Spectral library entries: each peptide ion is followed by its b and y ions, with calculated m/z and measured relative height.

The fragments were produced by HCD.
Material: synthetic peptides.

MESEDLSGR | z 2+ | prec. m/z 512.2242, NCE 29
175.119, 4 (y1)
232.140, 2 (y2)
261.090, 29 (b2)
319.172, 9 (y3)
348.122, 4 (b3)
432.257, 14 (y4)
547.283, 19 (y5)
676.326, 11 (y6)
763.358, 100 (y7)
892.401, 29 (y8)

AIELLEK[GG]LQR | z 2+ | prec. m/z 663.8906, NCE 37
175.119, 25 (y1)
185.128, 65 (b2)
303.178, 16 (y2)
314.171, 52 (b3)
394.225, 2 (y5²⁺)
416.262, 21 (y3)
427.255, 13 (b4)
450.767, 5 (y6²⁺)
658.399, 44 (y4)
787.442, 90 (y5)
900.526, 100 (y6)
1013.610, 62 (y7)
1142.653, 74 (y8)

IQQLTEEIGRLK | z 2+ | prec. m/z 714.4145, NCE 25
147.113, 17 (y1)
242.150, 79 (b2)
260.197, 16 (y2)
370.208, 71 (b3)
473.319, 38 (y4)
483.293, 15 (b4)
584.820, 35 (b10²⁺)
586.404, 18 (y5)
593.843, 75 (y10²⁺)
657.872, 62 (y11²⁺)
715.446, 23 (y6)
842.425, 6 (b7)
844.489, 44 (y7)
945.536, 100 (y8)
955.509, 5 (b8)
1058.620, 51 (y9)
1168.632, 25 (b10)
1186.679, 95 (y10)

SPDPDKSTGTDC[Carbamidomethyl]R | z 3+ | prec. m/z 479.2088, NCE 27
185.092, 23 (b2)
276.116, 2 (y4²⁺)
300.119, 21 (b3)
320.650, 1 (b6²⁺)
335.150, 27 (y2)
355.150, 3 (y6²⁺)
414.690, 2 (b8²⁺)
462.714, 7 (y8²⁺)
512.199, 2 (b5)
520.227, 6 (y9²⁺)
551.224, 10 (y4)
568.754, 100 (y10²⁺)
608.246, 23 (y5)
626.267, 47 (y11²⁺)
640.294, 2 (b6)
674.794, 7 (y12²⁺)
709.293, 8 (y6)
796.325, 11 (y7)
924.420, 2 (y8)
1039.447, 1 (y9)

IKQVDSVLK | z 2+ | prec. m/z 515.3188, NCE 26
147.113, 14 (y1)
242.186, 27 (b2)
260.197, 6 (y2)
359.265, 1 (y3)
370.245, 10 (b3)
385.724, 2 (b7²⁺)
394.729, 2 (y7²⁺)
446.297, 10 (y4)
458.777, 50 (y8²⁺)
561.324, 9 (y5)
584.340, 6 (b5)
660.393, 23 (y6)
770.441, 9 (b7)
788.451, 100 (y7)
883.525, 8 (b8)
916.546, 6 (y8)

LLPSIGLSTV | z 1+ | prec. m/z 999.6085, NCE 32
219.134, 5 (y2)
227.175, 17 (b2)
306.166, 7 (y3)
324.228, 5 (b3)
411.260, 21 (b4)
476.271, 7 (y5)
524.344, 4 (b5)
581.366, 32 (b6)
589.356, 16 (y6)
694.450, 12 (b7)
773.440, 100 (y8)
781.482, 3 (b8)
886.524, 7 (y9)

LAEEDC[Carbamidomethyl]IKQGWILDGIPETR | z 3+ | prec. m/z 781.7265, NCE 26
185.128, 27 (b2)
276.167, 18 (y2)
314.171, 14 (b3)
502.262, 100 (y4)
665.808, 14 (b11²⁺)
672.367, 59 (y6)
718.271, 9 (b6)
722.350, 14 (b12²⁺)
756.912, 9 (y13²⁺)
787.394, 82 (y7)
831.355, 18 (b7)
864.917, 5 (b15²⁺)
893.469, 14 (y15²⁺)
900.479, 86 (y8)
950.983, 9 (y16²⁺)
1013.563, 23 (y9)
1330.610, 9 (b11)

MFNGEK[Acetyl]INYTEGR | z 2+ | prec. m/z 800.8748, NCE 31
175.119, 7 (y1)
232.140, 26 (y2)
279.116, 25 (b2)
361.183, 14 (y3)
393.159, 8 (b3)
450.181, 5 (b4)
462.231, 32 (y4)
579.223, 2 (b5)
625.294, 31 (y5)
739.337, 100 (y6)
749.329, 4 (b6)
852.421, 89 (y7)
862.413, 3 (b7)
1022.527, 70 (y8)
1151.569, 16 (y9)
1208.591, 64 (y10)
1322.634, 46 (y11)
1469.702, 7 (y12)

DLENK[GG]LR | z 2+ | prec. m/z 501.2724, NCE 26
175.119, 17 (y1)
229.118, 48 (b2)
288.203, 22 (y2)
322.696, 1 (y4²⁺)
358.161, 12 (b3)
387.217, 11 (y5²⁺)
530.341, 17 (y3)
644.384, 69 (y4)
714.342, 4 (b5)
773.426, 100 (y5)
827.426, 4 (b6)

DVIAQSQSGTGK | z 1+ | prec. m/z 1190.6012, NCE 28
215.103, 8 (b2)
328.187, 27 (b3)
362.203, 14 (y4)
399.224, 20 (b4)
449.235, 48 (y5)
527.282, 24 (b5)
577.294, 35 (y6)
614.314, 23 (b6)
664.326, 100 (y7)
792.385, 46 (y8)
829.405, 18 (b8)
863.422, 64 (y9)
976.506, 31 (y10)
987.474, 15 (b10)
1075.574, 20 (y11)

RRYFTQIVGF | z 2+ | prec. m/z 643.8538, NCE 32
166.086, 26 (y1)
223.108, 38 (y2)
313.210, 7 (b2)
322.176, 12 (y3)
362.698, 8 (b5²⁺)
426.727, 90 (b6²⁺)
435.260, 2 (y4)
476.273, 3 (b3)
483.269, 100 (b7²⁺)
532.804, 79 (b8²⁺)
561.314, 39 (b9²⁺)
623.341, 3 (b4)
664.366, 2 (y6)
724.389, 4 (b5)
852.448, 18 (b6)
965.532, 15 (b7)
1064.600, 3 (b8)
1121.621, 1 (b9)
1130.599, 4 (y9)

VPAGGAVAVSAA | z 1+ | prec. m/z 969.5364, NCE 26
197.128, 2 (b2)
268.166, 1 (b3)
382.208, 4 (b5)
453.246, 57 (b6)
517.298, 1 (y6)
552.314, 47 (b7)
623.351, 100 (b8)
702.378, 3 (y9)
722.420, 72 (b9)
773.415, 2 (y10)
809.452, 12 (b10)
870.468, 7 (y11)
880.489, 19 (b11)

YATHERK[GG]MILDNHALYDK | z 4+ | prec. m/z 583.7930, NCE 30
147.113, 66 (y1)
235.108, 56 (b2)
262.140, 39 (y2)
336.155, 9 (b3)
373.695, 36 (y6²⁺)
425.203, 29 (y3)
430.717, 75 (y7²⁺)
488.230, 18 (y8²⁺)
500.752, 15 (b7²⁺)
538.287, 64 (y4)
566.272, 73 (b8²⁺)
575.283, 69 (b13³⁺)
577.638, 16 (y13³⁺)
598.962, 35 (b14³⁺)
609.324, 92 (y5)
620.653, 18 (y14³⁺)
622.814, 25 (b9²⁺)
636.656, 12 (b15³⁺)
666.339, 60 (y15³⁺)
679.356, 11 (b10²⁺)
700.021, 100 (y16³⁺)
723.701, 52 (y17³⁺)
729.353, 46 (b17³⁺)
736.869, 69 (b11²⁺)
746.383, 16 (y6)
793.891, 60 (b12²⁺)
860.426, 13 (y7)
862.420, 14 (b13²⁺)
930.475, 12 (y14²⁺)
975.453, 22 (y8)
1088.537, 12 (y9)

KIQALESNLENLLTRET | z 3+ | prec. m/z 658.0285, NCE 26
120.066, 14 (y1)
242.186, 4 (b2)
342.208, 4 (b6²⁺)
370.245, 9 (b3)
405.209, 18 (y3)
423.738, 3 (y7²⁺)
441.282, 9 (b4)
442.745, 8 (b8²⁺)
488.259, 6 (y8²⁺)
499.287, 23 (b9²⁺)
506.257, 68 (y4)
544.801, 2 (y9²⁺)
554.366, 21 (b5)
563.809, 13 (b10²⁺)
619.341, 100 (y5)
620.830, 21 (b11²⁺)
677.372, 41 (b12²⁺)
683.409, 16 (b6)
732.425, 22 (y6)
733.914, 3 (b13²⁺)
770.441, 6 (b7)
846.468, 57 (y7)
862.489, 18 (b15²⁺)
884.484, 47 (b8)
927.010, 20 (b16²⁺)
975.511, 22 (y8)
997.568, 18 (b9)
1126.610, 13 (b10)
1240.653, 9 (b11)